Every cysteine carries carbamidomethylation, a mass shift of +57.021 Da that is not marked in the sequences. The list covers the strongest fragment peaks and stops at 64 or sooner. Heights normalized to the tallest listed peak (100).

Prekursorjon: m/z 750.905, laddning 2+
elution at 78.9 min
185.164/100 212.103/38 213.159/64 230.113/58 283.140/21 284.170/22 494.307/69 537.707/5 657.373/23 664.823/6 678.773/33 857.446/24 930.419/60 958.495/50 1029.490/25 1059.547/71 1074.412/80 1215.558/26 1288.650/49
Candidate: VITQTTAEYPLHK
Assignment confidence: 99%
Formula: C68H109N17O21 | Calculated mass: 1499.7984 Da | Intensity explained: 69% | Cleavages seen: 7 of 12 | Protein: Iron ABC transporter, periplasmic iron-binding protein (PP_4881, Q88DE5) | Protein's organism: Pseudomonas putida | Precursor neutral mass: 1499.795 Da | Order not fixed by the main ion series: V1-I2, T3-Q4, A7-E8, P10-L11, H12-K13
Fragment assignments:
m/z 284.170: y2
m/z 494.307: y4
m/z 657.373: y5
m/z 857.446: y7
m/z 958.495: y8
m/z 1059.547: y9
m/z 1288.650: y11
m/z 213.159: b2
m/z 185.164: a2
m/z 212.103: internal TQ-H2O
m/z 230.113: internal TQ

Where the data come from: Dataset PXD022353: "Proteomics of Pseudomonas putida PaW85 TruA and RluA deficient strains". The origin of the sample is Pseudomonas putida KT2440. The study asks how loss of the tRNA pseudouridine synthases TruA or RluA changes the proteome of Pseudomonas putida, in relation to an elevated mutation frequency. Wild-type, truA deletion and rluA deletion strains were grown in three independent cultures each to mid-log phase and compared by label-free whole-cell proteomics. Digestion of the proteins employed trypsin. Analysis was carried out on LTQ Orbitrap XL.